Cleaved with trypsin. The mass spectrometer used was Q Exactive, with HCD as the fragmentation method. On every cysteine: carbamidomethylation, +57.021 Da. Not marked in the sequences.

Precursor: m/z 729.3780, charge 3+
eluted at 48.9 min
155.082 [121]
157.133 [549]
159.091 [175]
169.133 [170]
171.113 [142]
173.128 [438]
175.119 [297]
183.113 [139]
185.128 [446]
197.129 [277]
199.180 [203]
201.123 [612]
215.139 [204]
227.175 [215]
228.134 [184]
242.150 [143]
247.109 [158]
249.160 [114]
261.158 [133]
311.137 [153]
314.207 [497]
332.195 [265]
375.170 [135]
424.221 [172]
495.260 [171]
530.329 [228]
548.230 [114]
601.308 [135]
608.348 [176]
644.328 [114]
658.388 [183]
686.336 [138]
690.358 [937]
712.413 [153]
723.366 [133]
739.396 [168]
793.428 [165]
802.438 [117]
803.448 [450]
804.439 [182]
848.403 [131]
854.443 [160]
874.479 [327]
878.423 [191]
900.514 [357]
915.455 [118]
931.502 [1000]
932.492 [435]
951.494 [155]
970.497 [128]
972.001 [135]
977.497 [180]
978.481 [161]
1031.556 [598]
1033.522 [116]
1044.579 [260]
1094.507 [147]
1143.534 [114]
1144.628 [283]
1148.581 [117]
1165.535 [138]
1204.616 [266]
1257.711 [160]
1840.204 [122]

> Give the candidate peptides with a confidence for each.
- AIFYIVM[+15.9949]QCLGAICGAGVVK	99%

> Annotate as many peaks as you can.
173.128 = y3++, 530.329 = y6, 690.358 = y7, 803.448 = y8, 874.479 = y9, 931.502 = y10, 1044.579 = y11, 1204.616 = y12, 185.128 = b2, 332.195 = b3, 495.260 = b4, 608.348 = b5, 854.443 = b7, 157.133 = a2, 723.366 = prec-H2O+++, 228.134 = internal-AGV, 242.150 = internal-LGA, 375.170 = internal-VM[+15.9949]Q, 424.221 = internal-IFY

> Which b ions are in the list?
b2, b3, b4, b5 and b7.

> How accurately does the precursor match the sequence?
Against the calculated m/z of 729.3772, the error is +1.1 ppm.

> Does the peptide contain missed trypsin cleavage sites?
It has none.

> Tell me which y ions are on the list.
y3, y6, y7, y8, y9, y10, y11 and y12.